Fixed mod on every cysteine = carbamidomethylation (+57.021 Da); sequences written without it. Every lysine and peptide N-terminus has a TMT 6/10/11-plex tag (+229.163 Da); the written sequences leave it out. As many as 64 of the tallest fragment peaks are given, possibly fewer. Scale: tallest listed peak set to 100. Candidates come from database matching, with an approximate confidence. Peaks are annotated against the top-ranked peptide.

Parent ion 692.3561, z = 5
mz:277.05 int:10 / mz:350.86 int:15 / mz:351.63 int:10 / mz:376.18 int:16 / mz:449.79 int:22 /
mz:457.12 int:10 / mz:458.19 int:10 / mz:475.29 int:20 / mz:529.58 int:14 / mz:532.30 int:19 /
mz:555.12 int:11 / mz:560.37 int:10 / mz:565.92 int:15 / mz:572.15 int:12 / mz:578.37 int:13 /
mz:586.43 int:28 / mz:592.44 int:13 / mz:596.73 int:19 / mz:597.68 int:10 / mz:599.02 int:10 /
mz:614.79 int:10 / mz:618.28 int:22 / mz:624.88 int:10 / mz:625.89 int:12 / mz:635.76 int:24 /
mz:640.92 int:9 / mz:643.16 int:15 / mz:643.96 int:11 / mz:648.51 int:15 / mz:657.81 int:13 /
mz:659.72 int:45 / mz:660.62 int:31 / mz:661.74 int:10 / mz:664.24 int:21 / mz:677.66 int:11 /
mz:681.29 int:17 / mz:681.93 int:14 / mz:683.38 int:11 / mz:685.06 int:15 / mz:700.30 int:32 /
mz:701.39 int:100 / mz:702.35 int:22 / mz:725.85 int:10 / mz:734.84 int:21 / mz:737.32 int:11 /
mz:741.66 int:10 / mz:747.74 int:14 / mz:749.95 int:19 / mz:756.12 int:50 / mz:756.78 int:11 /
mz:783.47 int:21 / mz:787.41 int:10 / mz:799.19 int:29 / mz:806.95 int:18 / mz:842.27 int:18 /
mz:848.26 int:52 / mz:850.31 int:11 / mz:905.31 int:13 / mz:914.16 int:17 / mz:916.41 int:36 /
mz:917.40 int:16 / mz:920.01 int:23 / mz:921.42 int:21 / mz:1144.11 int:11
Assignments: nothing assigned
Best hit: none found

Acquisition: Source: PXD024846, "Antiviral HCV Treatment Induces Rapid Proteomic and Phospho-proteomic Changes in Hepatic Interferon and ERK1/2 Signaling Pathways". Sampled organism(s): Homo sapiens. The study asks how the liver proteome and phosphoproteome change when chronic hepatitis C is treated with direct-acting antivirals. Paired liver biopsies from 8 patients, taken before and immediately after treatment, were TMT-labelled and analysed for global proteins and phosphopeptides. Lysates reduced, alkylated, methanol/chloroform precipitated, LysC/trypsin digested, TMT10plex labelled, pooled; Fe-NTA phosphopeptide enrichment; nanoLC C18 Orbitrap, SPS-MS3 (HCD) and a second HCD-MS2 ion-trap analysis. Experimental condition: material: liver biopsy; clinical group: chronic hepatitis C virus infection; treatment: before and after direct-acting antiviral therapy mixed in TMT plex. Analysis was carried out on Orbitrap Fusion. Low-resolution MS/MS; allow 0.5 m/z on fragment masses.